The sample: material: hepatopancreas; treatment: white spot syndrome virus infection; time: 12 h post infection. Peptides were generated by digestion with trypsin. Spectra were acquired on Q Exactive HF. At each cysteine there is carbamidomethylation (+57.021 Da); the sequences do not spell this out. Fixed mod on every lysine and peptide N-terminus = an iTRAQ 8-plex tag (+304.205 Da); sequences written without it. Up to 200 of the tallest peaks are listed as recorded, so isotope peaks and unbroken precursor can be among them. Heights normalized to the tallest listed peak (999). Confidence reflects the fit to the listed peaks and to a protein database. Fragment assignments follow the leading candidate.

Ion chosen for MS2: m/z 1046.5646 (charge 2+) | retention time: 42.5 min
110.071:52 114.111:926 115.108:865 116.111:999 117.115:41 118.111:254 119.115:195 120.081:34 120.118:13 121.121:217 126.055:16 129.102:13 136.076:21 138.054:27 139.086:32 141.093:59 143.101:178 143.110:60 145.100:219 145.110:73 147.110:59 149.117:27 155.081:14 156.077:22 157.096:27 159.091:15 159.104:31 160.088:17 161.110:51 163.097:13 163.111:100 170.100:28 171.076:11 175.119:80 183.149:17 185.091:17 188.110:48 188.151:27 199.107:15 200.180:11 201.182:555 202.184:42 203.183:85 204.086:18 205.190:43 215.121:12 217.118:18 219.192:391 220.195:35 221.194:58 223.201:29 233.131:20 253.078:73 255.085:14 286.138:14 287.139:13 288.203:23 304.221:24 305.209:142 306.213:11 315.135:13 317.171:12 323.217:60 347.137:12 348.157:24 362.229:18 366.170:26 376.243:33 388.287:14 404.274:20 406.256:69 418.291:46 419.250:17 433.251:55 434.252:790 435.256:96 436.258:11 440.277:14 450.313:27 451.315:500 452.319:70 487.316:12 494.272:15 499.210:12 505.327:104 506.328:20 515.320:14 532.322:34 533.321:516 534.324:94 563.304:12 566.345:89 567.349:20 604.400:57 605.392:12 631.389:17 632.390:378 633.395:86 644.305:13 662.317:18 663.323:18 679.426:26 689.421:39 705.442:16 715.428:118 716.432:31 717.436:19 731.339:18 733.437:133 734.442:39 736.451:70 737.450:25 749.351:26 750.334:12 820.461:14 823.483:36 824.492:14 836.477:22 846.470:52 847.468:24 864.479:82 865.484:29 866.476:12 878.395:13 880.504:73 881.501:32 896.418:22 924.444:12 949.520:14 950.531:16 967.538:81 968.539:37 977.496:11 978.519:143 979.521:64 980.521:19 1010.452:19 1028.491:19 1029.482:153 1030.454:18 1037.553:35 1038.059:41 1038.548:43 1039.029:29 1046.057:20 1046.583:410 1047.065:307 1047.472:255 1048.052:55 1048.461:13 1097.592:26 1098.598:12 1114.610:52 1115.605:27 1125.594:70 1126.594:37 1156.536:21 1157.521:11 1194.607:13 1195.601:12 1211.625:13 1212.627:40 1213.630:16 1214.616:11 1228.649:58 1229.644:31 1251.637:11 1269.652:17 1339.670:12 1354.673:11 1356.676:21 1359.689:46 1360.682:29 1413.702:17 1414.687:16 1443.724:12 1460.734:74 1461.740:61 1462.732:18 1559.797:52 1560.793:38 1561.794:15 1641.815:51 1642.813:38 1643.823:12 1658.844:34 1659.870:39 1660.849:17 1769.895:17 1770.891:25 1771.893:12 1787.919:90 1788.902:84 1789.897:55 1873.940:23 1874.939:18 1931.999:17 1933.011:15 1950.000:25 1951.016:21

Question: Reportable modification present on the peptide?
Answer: No modifications to list.

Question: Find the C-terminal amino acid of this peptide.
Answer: K (lysine).

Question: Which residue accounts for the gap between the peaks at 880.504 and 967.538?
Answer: The gap comes to 87.034. The residue that fits is serine (S), residue mass 87.032.

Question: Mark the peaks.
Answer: [(116.111, "reporter"), (114.111, "reporter"), (115.108, "reporter"), (434.252, "b_1"), (533.321, "b_2"), (451.315, "y_1"), (632.390, "b_3"), (118.111, "reporter"), (121.121, "reporter"), (119.115, "reporter"), (978.519, "b_6"), (733.437, "b_4"), (715.428, "b_4-H2O"), (505.327, "a_2"), (435.256, "b_1 13C"), (534.324, "b_2 13C"), (566.345, "y_2"), (633.395, "b_3 13C"), (864.479, "b_5"), (967.538, "y_7"), (1460.734, "y_11"), (880.504, "y_6"), (1125.594, "b_7"), (452.319, "y_1 13C"), (736.451, "y_4"), (406.256, "a_1"), (979.521, "b_6 13C"), (1461.740, "y_11 13C"), (1228.649, "y_9"), (604.400, "a_3"), (846.470, "b_5-H2O"), (1559.797, "y_12"), (1114.610, "y_8"), (1641.815, "b_13"), (1359.689, "y_10"), (117.115, "reporter"), (1038.059, "p-H2O(2+) 13C"), (1212.627, "b_8"), (734.442, "b_4 13C"), (1642.813, "b_13 13C"), (1560.793, "y_12 13C"), (1126.594, "b_7 13C"), (968.539, "y_7 13C"), (823.483, "y_5"), (1037.553, "p-H2O(2+)"), (1658.844, "y_13"), (881.501, "y_6 13C"), (1229.644, "y_9 13C"), (716.432, "b_4-H2O 13C"), (865.484, "b_5 13C"), (1360.682, "y_10 13C"), (1115.605, "y_8 13C"), (1097.592, "y_8-NH3"), (679.426, "y_3"), (737.450, "y_4 13C"), (847.468, "b_5-H2O 13C"), (1356.676, "b_10"), (506.328, "a_2 13C"), (567.349, "y_2 13C"), (980.521, "b_6 13C2"), (717.436, "b_4-H2O 13C2"), (1462.732, "y_11 13C2"), (1413.702, "b_11"), (1269.652, "b_9"), (1213.630, "b_8 13C"), (705.442, "a_4"), (950.531, "a_6"), (1561.794, "y_12 13C2"), (824.492, "y_5 13C"), (286.138, "internal GLD"), (515.320, "b_2-H2O"), (949.520, "y_7-H2O"), (120.118, "reporter"), (1194.607, "b_8-H2O"), (1211.625, "y_9-NH3"), (347.137, "internal TMN"), (1098.598, "y_8-NH3 13C"), (1443.724, "y_11-NH3"), (1643.823, "b_13 13C2"), (1195.601, "b_8-H2O 13C"), (1339.670, "b_10-NH3"), (436.258, "b_1 13C2"), (1251.637, "b_9-H2O")]

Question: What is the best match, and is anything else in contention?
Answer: EVVTMNFSGSGLDK
Estimated confidence: very high

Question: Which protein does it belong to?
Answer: Copine-3 (C7M84_000855, A0A423TVC8), residues 445 to 458 (other genes whose proteins hold it: 1).